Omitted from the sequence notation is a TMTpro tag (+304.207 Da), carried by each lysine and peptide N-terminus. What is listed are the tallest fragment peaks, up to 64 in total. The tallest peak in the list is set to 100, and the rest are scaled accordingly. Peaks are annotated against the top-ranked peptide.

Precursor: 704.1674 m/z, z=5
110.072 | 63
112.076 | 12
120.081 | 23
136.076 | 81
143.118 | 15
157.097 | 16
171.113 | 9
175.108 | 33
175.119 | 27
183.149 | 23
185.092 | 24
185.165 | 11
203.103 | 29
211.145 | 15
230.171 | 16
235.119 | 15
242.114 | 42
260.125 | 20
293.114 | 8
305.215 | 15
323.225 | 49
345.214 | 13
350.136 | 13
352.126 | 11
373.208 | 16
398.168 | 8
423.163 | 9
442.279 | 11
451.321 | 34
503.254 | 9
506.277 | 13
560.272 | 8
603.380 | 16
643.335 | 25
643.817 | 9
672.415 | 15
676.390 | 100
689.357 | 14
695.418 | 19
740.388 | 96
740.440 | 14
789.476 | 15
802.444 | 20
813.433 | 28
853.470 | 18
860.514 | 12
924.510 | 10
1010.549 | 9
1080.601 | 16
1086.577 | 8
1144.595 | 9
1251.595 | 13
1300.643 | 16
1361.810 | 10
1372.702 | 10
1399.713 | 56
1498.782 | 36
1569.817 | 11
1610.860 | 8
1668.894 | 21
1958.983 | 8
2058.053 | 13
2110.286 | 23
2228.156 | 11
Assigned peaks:
110.072 → H immonium
136.076 → Y immonium
175.119 → y1
305.215 → tag ion
350.136 → int(YEG)
442.279 → y4-CH4SO
503.254 → int(PIYE)
506.277 → y4
560.272 → int(PIYEG)
643.335 → y5
676.390 → y6-CH4SO
740.388 → y6
789.476 → y7-CH4SO
853.470 → y7
860.514 → y8-CH4SO
924.510 → y8
1080.601 → y10-CH4SO
1144.595 → y10
1372.702 → y12-CH4SO
Top hit: TTGIVLDSGDGVTHNVPIYEGYALPHAIM[Oxidation]R
P(correct): 0.60

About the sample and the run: The material is from Homo sapiens. Proteins were subjected to digestion with trypsin. The instrument in this experiment was Q Exactive HF-X. Processing: isotope clusters collapsed and converted to charge 1; other peaks left as measured.